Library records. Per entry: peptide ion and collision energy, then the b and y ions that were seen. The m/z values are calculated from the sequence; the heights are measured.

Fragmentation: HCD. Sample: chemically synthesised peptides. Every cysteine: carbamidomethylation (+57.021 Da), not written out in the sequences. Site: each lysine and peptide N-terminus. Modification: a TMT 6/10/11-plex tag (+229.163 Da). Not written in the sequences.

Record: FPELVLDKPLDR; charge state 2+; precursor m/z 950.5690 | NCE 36
1726.02   8 <b11>
1523.90   53 <y11>
1426.85   3 <y10>
1400.86   4 <b8>
1297.80   10 <y9>
1184.72   9 <y8>
1085.65   10 <y7>
1043.60   41 <b7>
972.57   8 <y6>
928.57   6 <b6>
863.51   19 <b11^2>
857.54   100 <y5>
815.49   14 <b5>
806.00   2 <b10^2>
762.45   30 <y11^2>
716.42   14 <b4>
713.93   1 <y10^2>
700.93   4 <b8^2>
649.41   4 <y9^2>
603.33   19 <b3>
500.28   16 <y4>
474.29   2 <b2>
377.24   81 <b1>
290.15   3 <y2>
175.12   37 <y1>

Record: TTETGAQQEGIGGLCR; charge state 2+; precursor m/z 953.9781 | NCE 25
1732.84   9 <b15>
1576.74   37 <y15>
1572.81   8 <b14>
1459.72   9 <b13>
1402.70   12 <b12>
1346.65   72 <y13>
1345.68   41 <b11>
1245.60   47 <y12>
1232.60   18 <b10>
1188.58   12 <y11>
1175.57   74 <b9>
1117.54   26 <y10>
1046.53   28 <b8>
989.48   27 <y9>
918.47   39 <b7>
861.42   25 <y8>
790.41   34 <b6>
732.38   100 <y7>
675.36   8 <y6>
662.36   38 <b4>
562.28   43 <y5>
561.31   76 <b3>
505.26   11 <y4>
432.27   28 <b2>
335.15   11 <y2>
331.22   44 <b1>
175.12   30 <y1>

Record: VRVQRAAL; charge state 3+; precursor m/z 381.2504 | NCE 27
657.40   22 <y6>
558.34   30 <y5>
505.82   4 <b7^2>
434.79   4 <b5^2>
430.28   26 <y4>
407.26   9 <y7^2>
356.74   26 <b4^2>
329.21   13 <y6^2>
292.71   9 <b3^2>
243.17   57 <b2^2>
203.14   30 <y2>
132.10   100 <y1>